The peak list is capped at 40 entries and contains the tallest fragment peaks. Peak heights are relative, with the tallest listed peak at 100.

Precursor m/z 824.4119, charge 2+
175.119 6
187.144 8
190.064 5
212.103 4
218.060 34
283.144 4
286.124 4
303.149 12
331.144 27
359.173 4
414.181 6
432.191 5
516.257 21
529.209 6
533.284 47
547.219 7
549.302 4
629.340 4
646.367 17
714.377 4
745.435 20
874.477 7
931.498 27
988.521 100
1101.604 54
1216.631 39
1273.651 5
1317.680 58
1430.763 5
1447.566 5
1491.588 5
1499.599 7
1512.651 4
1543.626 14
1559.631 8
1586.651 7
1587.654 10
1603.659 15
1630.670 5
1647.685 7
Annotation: y1 +R = 175.119, y4 +PNF = 533.284, y5 +L = 646.367, y6 +V = 745.435, y7 +E = 874.477, y8 +G = 931.498, y9 +G = 988.521, y10 +L = 1101.604, y11 +D = 1216.631, y12 +T = 1317.680, y13 +I = 1430.763, b2 +C[+57.0215]G = 218.060, b3 +I = 331.144, b4 +T = 432.191, b5 +D = 547.219, y4-NH3 = 516.257, y5-NH3 = 629.340, b4-H2O = 414.181, b5-H2O = 529.209, a2 = 190.064, a3 = 303.149, int PN = 212.103, int PNF = 359.173
ID: C[+57.0215]GITDLGGEVLPNFR (99%)
Modifications: carbamidomethylation on C1 | Theoretical neutral mass: 1646.8086 Da | Matched intensity: 81% | Order taken from the database: C1-G2, P12-F14

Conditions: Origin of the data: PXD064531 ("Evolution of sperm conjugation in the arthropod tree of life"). Sample details: organism: Cuerna striata; material: spermatostyles (pooled from several males); extract: SDS-PAGE gel slice, in-gel tryptic digest; fraction: gel slice 2. Proteolysis was carried out with trypsin. These spectra were measured on Orbitrap Fusion Lumos.